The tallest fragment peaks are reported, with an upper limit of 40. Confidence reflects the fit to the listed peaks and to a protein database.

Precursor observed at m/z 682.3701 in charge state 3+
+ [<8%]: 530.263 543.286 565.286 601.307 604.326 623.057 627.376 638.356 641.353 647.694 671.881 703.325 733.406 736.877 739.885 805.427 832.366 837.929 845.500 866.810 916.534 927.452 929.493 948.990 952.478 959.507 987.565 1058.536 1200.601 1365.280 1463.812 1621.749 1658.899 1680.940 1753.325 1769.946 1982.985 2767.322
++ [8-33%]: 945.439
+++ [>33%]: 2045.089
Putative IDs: {"KGSVSEDELIAAIKEAKGLS": "high, 90%"}
Modified residues: none; Monoisotopic mass: 2044.1052 Da; Organism: Rattus norvegicus
Labelled peaks: 565.286 [b(11)++] | 604.326 [y(6)+] | 671.881 [y(13)++] | 703.325 [b(7)+] | 832.366 [b(8)+] | 845.500 [y(8)+] | 916.534 [y(9)+] | 927.452 [b(9)-H2O+] | 945.439 [b(9)+] | 987.565 [y(10)+] | 1058.536 [b(10)+] | 1200.601 [b(12)+] | 1769.946 [b(17)+] | 2045.089 [precursor+]

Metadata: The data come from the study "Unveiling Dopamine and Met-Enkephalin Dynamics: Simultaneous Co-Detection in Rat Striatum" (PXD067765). The biological material was derived from Rattus norvegicus. The sample: material: striatal slice releasate; extract: C18 microbead capture. Protease treatment was omitted before the peptides were measured. The spectra were recorded on timsTOF Pro 2.